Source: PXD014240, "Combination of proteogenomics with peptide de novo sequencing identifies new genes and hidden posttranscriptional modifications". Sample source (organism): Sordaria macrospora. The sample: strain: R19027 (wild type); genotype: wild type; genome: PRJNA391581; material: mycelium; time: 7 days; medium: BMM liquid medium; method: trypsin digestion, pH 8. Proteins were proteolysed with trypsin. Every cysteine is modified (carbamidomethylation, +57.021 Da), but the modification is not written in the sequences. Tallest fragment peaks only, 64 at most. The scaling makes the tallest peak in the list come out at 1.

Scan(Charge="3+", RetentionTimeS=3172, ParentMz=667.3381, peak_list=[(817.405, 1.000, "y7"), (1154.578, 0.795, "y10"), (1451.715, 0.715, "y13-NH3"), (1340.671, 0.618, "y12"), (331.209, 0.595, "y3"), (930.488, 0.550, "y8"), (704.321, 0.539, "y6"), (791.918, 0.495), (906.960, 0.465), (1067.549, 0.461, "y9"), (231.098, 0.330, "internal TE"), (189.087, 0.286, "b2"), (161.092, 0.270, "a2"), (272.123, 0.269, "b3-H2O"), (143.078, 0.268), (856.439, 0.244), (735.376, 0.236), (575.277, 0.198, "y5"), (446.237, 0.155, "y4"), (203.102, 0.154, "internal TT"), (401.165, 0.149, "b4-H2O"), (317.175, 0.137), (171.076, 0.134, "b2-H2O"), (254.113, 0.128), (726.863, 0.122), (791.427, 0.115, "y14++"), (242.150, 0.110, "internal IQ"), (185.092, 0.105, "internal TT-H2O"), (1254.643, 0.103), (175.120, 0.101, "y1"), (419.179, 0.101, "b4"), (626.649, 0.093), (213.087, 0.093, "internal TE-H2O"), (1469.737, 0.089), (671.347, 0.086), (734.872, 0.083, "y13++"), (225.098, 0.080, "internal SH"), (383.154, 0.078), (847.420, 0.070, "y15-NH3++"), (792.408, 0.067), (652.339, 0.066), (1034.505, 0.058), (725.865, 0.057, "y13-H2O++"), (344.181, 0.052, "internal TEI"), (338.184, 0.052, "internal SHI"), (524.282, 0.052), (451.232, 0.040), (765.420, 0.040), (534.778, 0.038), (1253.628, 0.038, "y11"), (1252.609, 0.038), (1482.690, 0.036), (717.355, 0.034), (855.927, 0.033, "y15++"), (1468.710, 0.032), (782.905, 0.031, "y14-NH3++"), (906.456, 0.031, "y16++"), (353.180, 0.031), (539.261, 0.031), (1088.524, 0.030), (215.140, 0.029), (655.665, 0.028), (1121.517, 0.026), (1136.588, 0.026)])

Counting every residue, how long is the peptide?
Length: 18 residues.

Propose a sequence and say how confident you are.
STTEIQSVSHIIEEN(+0.98)GVR, probability 0.99

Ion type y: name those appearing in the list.
y1, y3, y4, y5, y6, y7, y8, y9, y10, y11, y12, y13, y14, y15 and y16.

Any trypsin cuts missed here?
No missed cleavages.